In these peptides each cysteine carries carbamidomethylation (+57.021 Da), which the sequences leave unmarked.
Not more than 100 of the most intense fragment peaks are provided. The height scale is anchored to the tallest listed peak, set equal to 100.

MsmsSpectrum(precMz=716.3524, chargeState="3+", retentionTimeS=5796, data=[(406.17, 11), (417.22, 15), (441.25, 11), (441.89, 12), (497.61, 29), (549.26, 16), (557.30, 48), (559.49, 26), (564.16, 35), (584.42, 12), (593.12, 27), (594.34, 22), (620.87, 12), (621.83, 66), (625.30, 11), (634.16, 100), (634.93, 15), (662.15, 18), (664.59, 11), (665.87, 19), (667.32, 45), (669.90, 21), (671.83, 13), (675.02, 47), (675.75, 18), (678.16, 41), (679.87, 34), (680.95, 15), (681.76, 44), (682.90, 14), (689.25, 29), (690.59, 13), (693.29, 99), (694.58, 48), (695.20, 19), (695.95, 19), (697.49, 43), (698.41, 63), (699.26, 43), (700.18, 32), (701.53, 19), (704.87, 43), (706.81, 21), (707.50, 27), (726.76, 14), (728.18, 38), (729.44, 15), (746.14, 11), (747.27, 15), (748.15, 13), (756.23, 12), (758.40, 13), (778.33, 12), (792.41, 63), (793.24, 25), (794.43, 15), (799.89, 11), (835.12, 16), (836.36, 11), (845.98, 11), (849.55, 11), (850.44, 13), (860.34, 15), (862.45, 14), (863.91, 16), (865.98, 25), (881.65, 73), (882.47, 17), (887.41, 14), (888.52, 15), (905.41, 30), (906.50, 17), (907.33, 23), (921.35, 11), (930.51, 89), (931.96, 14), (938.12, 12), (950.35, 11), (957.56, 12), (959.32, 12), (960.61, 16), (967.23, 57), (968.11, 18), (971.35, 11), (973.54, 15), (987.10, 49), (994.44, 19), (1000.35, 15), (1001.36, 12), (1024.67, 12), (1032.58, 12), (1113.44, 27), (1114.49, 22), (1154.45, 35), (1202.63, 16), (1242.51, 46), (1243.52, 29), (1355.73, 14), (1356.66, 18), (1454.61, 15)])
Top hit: VDAVEDEELLELVEM[Oxidation]ELR - very strong
Formula: C91H151N21O36S
Explained intensity: 37%
Measured neutral mass: 2146.035 Da
Marked peaks:
y3 +ELR 417.22
y4 +M[Oxidation] 564.16
y5 +E 693.29
y7 +LV 905.41
y14(2+) 881.65
y16(2+) +AV 967.23
y17(2+) +D 1024.67
b9 1000.35
b10 +L 1113.44
b10(2+) 557.30
b11 +E 1242.51
b11(2+) 621.83
b12(2+) +L 678.16
b13 +V 1454.61
b13(2+) 728.18
b15(2+) +EM[Oxidation] 865.98
b16(2+) +E 930.51
b17(2+) +L 987.10
y6 or b14(2+) 792.41
b8 or y7-H2O 887.41
y7 13C 906.50
b9 13C 1001.36
b10 13C 1114.49
b11 13C 1243.52

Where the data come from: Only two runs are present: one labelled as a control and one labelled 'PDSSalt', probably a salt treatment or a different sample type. The proteins were cleaved with trypsin. Fragmented using CID. Low-resolution MS/MS; allow 0.5 m/z on fragment masses.